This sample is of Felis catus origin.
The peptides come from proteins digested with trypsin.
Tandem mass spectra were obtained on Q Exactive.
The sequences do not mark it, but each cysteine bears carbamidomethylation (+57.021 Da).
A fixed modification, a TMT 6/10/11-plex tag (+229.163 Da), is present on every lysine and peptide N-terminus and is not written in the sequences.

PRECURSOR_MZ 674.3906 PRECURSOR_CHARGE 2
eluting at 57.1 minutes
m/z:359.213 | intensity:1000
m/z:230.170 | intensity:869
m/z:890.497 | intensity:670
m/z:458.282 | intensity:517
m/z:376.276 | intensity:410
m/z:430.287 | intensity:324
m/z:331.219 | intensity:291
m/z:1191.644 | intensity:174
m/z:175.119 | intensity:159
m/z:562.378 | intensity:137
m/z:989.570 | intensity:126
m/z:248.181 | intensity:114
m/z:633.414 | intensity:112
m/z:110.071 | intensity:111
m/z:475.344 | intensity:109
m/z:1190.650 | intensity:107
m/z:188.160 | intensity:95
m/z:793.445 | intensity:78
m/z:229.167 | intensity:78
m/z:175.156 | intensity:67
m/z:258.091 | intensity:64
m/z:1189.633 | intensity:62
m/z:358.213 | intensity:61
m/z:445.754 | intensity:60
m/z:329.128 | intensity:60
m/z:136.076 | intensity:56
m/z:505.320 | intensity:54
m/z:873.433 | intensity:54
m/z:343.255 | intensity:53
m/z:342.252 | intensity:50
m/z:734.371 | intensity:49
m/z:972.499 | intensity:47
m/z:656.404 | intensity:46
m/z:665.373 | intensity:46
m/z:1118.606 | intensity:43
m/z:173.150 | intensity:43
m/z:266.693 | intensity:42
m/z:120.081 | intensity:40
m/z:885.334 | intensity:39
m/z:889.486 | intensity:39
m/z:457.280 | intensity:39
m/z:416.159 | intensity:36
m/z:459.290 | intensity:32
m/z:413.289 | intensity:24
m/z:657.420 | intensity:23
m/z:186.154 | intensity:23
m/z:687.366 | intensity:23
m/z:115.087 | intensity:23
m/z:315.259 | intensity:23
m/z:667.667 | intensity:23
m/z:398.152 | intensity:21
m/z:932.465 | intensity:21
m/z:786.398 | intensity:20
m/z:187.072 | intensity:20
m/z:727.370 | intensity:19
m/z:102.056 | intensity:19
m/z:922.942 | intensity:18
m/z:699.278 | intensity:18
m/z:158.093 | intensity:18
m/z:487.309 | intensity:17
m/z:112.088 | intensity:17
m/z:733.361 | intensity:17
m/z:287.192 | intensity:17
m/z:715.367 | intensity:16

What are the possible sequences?
  EVPCASVK, 0.99

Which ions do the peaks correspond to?
b1 (359.213); whole tag (230.170); y6 (890.497); b2 (458.282); y1 (376.276); a2 (430.287); a1 (331.219); y3 (562.378); y7 (989.570); y4 (633.414); y2 (475.344); y5 (793.445); PC internal (258.091); y6(2+) (445.754); PCA internal (329.128); b6 (873.433); b7 (972.499); PCAS internal (416.159); a4 (687.366); b5 (786.398); immonium E (102.056); b4 (715.367)

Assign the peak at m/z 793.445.
Peak m/z 793.445 -> y5: the last 5 residues (CASVK), charge 1+.

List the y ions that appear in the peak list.
y1, y2, y3, y4, y5, y6 and y7.

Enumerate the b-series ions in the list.
b1, b2, b4, b5, b6 and b7.